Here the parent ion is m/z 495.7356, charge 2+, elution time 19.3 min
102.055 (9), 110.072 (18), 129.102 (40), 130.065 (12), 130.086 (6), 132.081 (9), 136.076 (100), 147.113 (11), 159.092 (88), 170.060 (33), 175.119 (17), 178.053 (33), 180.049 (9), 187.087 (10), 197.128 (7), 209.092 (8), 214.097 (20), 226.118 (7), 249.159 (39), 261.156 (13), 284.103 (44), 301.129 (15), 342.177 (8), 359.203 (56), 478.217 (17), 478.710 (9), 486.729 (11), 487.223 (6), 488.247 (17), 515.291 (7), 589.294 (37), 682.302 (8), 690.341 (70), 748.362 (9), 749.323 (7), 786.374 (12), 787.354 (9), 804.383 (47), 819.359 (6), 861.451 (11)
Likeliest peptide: WNTTEPSR
Estimated confidence: almost certain
Mods: none | Chemical formula: C42H63N13O15 | Theoretical neutral mass: 989.4567 Da | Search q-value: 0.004 | Neutral mass: 989.457 Da | Cleavage: one end was not made by the enzyme
Assignments: {"immonium E": 102.06, "immonium W": 159.09, "y_1": 175.12, "b_2-17": 284.10, "b_2": 301.13, "y_3-17": 342.18, "y_3": 359.20, "parent-18^2": 486.73, "parent-17^2": 487.22, "y_4": 488.25, "y_5": 589.29, "y_6": 690.34, "y_7-18": 786.37, "y_7-17": 787.35, "y_7": 804.38}

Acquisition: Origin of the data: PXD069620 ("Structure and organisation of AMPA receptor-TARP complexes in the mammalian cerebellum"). Organism: Sus scrofa domesticus. Sample details: material: cerebellar synaptosome AMPA receptor complexes; treatment: GluA4 nanobody (Nb74) pull-down. Cleavage enzyme: trypsin. Fragmentation was carried out by HCD, with Q Exactive Plus as the instrument.